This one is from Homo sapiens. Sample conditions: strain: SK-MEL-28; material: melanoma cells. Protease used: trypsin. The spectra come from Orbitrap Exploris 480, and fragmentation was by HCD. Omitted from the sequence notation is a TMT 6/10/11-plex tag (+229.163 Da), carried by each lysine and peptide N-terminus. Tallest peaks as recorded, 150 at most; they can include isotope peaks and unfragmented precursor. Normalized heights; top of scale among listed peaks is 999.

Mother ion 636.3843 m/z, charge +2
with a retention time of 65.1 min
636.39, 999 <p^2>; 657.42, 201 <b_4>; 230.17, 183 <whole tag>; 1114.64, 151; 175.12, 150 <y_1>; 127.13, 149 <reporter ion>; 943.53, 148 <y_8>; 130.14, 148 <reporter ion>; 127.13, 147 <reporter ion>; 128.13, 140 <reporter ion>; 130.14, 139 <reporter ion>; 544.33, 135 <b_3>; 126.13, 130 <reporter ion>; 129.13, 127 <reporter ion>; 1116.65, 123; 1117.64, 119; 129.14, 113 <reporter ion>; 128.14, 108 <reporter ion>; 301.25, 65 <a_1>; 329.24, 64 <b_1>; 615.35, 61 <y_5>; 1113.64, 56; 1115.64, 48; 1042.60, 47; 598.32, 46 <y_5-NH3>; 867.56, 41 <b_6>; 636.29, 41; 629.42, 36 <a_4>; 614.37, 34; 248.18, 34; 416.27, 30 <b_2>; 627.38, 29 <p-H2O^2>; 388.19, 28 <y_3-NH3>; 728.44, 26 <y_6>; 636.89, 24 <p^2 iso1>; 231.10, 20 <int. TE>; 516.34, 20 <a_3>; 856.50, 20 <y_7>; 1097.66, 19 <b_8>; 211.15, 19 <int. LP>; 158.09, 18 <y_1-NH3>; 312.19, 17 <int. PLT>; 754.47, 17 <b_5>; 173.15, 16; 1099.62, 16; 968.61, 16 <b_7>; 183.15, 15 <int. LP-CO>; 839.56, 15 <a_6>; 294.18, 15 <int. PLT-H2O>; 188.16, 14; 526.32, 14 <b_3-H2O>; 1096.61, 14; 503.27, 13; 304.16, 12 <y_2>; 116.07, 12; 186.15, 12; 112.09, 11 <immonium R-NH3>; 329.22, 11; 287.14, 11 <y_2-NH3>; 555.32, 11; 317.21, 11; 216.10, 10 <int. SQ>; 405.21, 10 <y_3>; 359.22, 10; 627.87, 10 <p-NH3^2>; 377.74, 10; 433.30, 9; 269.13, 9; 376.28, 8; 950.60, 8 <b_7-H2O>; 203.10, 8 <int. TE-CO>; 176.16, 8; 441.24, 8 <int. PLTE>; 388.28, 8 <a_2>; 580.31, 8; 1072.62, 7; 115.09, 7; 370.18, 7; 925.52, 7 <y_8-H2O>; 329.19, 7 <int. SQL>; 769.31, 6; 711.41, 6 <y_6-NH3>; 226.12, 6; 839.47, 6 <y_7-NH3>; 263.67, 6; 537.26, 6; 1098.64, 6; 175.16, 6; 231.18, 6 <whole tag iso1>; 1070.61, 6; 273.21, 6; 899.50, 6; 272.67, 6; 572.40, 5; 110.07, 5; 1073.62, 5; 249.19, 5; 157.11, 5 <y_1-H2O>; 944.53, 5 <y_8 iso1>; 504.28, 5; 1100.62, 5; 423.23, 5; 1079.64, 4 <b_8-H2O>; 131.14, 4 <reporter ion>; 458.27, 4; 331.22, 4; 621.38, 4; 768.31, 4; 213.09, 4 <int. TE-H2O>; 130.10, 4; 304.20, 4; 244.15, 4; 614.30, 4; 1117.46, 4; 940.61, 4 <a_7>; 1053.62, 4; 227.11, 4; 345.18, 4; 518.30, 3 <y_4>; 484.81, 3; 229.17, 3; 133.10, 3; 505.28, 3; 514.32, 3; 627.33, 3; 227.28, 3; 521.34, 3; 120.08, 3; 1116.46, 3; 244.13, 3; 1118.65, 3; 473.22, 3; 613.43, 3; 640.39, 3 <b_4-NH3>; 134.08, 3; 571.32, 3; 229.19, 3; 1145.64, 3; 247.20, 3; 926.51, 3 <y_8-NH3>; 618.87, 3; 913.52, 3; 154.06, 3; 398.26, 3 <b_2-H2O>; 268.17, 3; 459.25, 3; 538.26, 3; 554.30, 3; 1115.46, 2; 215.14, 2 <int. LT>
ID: VSQLPLTER (0.99)
Chemical formula: C53[13C]4H99N14[15N]O17
Monoisotopic mass: 1270.7448 Da
Precursor error: +7.3 ppm
Share of listed intensity explained: 78%
Bonds covered: 8 of 8
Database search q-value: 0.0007
Protein's organism: Homo sapiens
Measured neutral mass: 1270.754 Da